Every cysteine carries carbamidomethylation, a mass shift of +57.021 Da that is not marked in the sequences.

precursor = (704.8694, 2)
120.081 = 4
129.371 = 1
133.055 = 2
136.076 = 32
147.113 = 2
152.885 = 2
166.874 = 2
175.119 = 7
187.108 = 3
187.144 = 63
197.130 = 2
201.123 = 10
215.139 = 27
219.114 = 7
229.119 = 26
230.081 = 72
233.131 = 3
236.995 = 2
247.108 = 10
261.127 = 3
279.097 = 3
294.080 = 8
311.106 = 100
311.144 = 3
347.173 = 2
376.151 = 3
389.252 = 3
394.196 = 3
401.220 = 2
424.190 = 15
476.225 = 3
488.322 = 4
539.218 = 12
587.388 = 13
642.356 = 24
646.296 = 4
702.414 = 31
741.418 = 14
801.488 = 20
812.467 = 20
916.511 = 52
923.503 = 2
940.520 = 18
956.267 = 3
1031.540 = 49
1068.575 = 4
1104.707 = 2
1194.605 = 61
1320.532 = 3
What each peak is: y1 +R 175.119, y3 +TI 389.252, y4 +V 488.322, y5 +V 587.388, y6 +D 702.414, y7 +V 801.488, y8 +N[Deamidated] 916.511, y9 +D 1031.540, y10 +Y 1194.605, b2 +TL 215.139, b2-H2O 197.130, a2 187.144, int(VT) 201.123, int(YD) 279.097, immonium Y 136.076
Possible identities: {"TLYDN[Deamidated]VDVVTIR": "99%"}
Modified residues: deamidation on N5
Molecular formula: C62H101N15O22
Intensity explained: 50%
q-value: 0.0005
Measured neutral mass: 1407.724 Da

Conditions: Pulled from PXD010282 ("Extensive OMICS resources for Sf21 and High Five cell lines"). Species in the dataset: Spodoptera frugiperda and Trichoplusia ni. Sample details: strain: High Five; material: cells; extract: tryptic peptides, high pH reversed-phase prefractionated; method: MaxQuant Andromeda peak list, HCD FTMS. Cleaved with trypsin. Fragment m/z values are singly charged equivalents where a charge could be assigned, and as recorded otherwise.